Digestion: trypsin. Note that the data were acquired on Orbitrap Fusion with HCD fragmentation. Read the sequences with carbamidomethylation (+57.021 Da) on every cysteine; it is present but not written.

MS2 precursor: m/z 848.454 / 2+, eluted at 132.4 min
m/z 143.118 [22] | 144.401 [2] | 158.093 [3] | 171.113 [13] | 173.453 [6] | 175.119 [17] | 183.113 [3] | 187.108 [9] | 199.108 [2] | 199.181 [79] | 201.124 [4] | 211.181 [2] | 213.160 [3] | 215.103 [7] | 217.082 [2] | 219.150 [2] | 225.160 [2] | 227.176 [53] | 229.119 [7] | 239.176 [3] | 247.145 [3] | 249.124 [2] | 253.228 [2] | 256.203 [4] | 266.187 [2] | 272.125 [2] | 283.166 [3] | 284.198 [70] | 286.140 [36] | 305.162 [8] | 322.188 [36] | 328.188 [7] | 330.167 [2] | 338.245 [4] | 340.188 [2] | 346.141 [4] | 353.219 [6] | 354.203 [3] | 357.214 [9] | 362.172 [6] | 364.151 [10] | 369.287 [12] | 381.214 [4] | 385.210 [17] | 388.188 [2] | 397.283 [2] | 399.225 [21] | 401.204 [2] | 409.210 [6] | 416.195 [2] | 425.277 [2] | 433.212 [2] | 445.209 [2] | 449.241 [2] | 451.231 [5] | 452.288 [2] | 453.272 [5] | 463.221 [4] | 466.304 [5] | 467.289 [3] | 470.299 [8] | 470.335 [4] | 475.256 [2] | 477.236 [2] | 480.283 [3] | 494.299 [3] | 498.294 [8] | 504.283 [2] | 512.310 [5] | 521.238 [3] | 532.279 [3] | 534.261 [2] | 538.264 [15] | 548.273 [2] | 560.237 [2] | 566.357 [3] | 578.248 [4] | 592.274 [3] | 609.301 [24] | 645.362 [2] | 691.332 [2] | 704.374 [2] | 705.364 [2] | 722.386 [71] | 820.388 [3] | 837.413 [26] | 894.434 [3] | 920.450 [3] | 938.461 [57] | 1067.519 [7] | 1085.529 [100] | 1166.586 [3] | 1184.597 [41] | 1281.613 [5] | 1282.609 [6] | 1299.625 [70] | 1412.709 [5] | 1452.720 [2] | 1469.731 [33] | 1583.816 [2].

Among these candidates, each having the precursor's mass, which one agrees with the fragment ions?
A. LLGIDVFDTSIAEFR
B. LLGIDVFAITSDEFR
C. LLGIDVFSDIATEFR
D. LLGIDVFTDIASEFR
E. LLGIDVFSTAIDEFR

It's D: LLGIDVFTDIASEFR.

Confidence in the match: high, 99%
Matched peaks:
143.118 → internal LG-CO
158.093 → y1-NH3
171.113 → internal LG
175.119 → y1
187.108 → internal DV-CO
199.181 → a2
201.124 → internal ID-CO
215.103 → internal DV
217.082 → internal TD
219.150 → internal VF-CO
227.176 → b2
229.119 → internal ID
247.145 → internal VF
249.124 → internal FT
256.203 → a3
266.187 → b3-H2O
284.198 → b3
286.140 → internal GID
305.162 → y2-NH3
322.188 → y2
328.188 → internal IDV
330.167 → internal TDI
346.141 → internal FTD-H2O
362.172 → internal DVF
364.151 → internal FTD
369.287 → a4
385.210 → internal GIDV
397.283 → b4
399.225 → internal LGID
401.204 → internal TDIA
451.231 → y3
463.221 → internal DVFT
475.256 → internal IDVF
477.236 → internal FTDI
494.299 → b5-H2O
512.310 → b5
521.238 → y4-NH3
534.261 → y9-H2O++
538.264 → y4
592.274 → y5-NH3
609.301 → y5
704.374 → y6-H2O
705.364 → y6-NH3
722.386 → y6
820.388 → y7-NH3
837.413 → y7
920.450 → y8-H2O
938.461 → y8
1067.519 → y9-H2O
1085.529 → y9
1166.586 → y10-H2O
1184.597 → y10
1281.613 → y11-H2O
1282.609 → y11-NH3
1299.625 → y11
1412.709 → y12
1469.731 → y13